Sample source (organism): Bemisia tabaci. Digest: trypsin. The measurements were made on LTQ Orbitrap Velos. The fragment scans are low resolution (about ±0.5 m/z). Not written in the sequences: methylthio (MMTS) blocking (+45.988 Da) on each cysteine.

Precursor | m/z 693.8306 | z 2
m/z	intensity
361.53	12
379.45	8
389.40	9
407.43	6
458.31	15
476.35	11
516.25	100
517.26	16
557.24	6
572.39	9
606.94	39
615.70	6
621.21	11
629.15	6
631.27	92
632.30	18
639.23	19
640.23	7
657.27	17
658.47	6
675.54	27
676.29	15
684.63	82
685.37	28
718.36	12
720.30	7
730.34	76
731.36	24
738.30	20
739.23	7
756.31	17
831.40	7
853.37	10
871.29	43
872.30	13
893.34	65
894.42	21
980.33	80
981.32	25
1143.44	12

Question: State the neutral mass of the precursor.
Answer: Using (m/z − 1.00728) × 2, the mass is 1385.647 Da.

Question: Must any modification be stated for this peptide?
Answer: None to report.

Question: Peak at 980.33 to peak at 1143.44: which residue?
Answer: The interval measures 163.11 and matches tyrosine (Y), residue mass 163.06.

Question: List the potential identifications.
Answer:
1. VGSYSYVDPSGQK - 99%

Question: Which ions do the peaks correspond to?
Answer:
516.25 y5
631.27 y6
684.63 p-H2O++
980.33 y9
730.34 y7
893.34 y8
871.29 b8
606.94 y11-H2O++
981.32 y9 isotope
731.36 y7 isotope
894.42 y8 isotope
738.30 b7-H2O
639.23 b6-H2O
632.30 y6 isotope
756.31 b7
657.27 b6
517.26 y5 isotope
872.30 b8 isotope
1143.44 y10
853.37 b8-H2O
572.39 y10++
739.23 b7-H2O isotope
615.70 y11++
629.15 a6

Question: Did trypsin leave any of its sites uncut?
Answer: None.

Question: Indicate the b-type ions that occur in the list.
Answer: b6, b7 and b8.